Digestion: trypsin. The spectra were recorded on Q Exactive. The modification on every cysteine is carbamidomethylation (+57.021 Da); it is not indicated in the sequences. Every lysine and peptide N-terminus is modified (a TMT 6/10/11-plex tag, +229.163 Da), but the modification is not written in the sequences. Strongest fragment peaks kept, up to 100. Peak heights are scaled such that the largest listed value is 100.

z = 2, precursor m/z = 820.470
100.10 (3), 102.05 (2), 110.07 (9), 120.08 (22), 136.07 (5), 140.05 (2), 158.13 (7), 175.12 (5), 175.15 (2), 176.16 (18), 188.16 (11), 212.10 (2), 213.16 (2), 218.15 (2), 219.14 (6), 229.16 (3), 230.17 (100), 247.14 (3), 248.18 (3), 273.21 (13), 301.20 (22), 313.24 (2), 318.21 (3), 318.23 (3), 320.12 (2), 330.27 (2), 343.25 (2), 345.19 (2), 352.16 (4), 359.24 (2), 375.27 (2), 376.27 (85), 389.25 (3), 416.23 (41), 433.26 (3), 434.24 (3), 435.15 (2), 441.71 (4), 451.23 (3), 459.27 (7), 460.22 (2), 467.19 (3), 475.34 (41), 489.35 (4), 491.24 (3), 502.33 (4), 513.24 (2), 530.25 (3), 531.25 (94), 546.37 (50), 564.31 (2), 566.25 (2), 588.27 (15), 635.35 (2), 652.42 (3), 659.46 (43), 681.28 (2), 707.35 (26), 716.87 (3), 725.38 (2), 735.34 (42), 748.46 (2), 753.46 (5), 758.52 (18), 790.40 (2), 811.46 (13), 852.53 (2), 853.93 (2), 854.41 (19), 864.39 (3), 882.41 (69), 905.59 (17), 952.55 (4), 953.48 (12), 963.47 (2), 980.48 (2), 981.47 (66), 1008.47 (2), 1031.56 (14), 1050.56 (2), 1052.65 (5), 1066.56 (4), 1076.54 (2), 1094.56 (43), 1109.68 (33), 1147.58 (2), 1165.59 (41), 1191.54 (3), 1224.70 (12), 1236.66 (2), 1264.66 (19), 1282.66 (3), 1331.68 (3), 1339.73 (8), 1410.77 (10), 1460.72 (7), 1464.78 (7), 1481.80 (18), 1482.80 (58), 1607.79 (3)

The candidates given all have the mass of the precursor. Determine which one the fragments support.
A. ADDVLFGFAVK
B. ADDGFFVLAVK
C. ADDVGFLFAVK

Choice B, ADDGFFVLAVK. Matched b and y ion counts: 12 for A, 20 for B and 12 for C.

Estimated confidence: 99%
Fragment ions:
m/z 376.27: y(1)
m/z 475.34: y(2)
m/z 546.37: y(3)
m/z 659.46: y(4)
m/z 758.52: y(5)
m/z 905.59: y(6)
m/z 1052.65: y(7)
m/z 1109.68: y(8)
m/z 1224.70: y(9)
m/z 1339.73: y(10)
m/z 301.20: b(1)
m/z 416.23: b(2)
m/z 531.25: b(3)
m/z 588.27: b(4)
m/z 735.34: b(5)
m/z 882.41: b(6)
m/z 981.47: b(7)
m/z 1094.56: b(8)
m/z 1165.59: b(9)
m/z 1264.66: b(10)
m/z 359.24: y(1)-NH3
m/z 513.24: b(3)-H2O
m/z 864.39: b(6)-H2O
m/z 963.47: b(7)-H2O
m/z 1076.54: b(8)-H2O
m/z 1147.58: b(9)-H2O
m/z 273.21: a(1)
m/z 707.35: a(5)
m/z 854.41: a(6)
m/z 953.48: a(7)
m/z 1066.56: a(8)
m/z 1236.66: a(10)
m/z 811.46: precursor-H2O^2
m/z 213.16: internal VL
m/z 219.14: internal FV-CO
m/z 247.14: internal FV
m/z 320.12: internal DGF
m/z 352.16: internal GFF
m/z 435.15: internal DDGF
m/z 451.23: internal GFFV
m/z 467.19: internal DGFF
m/z 120.08: imm F
m/z 230.17: whole tag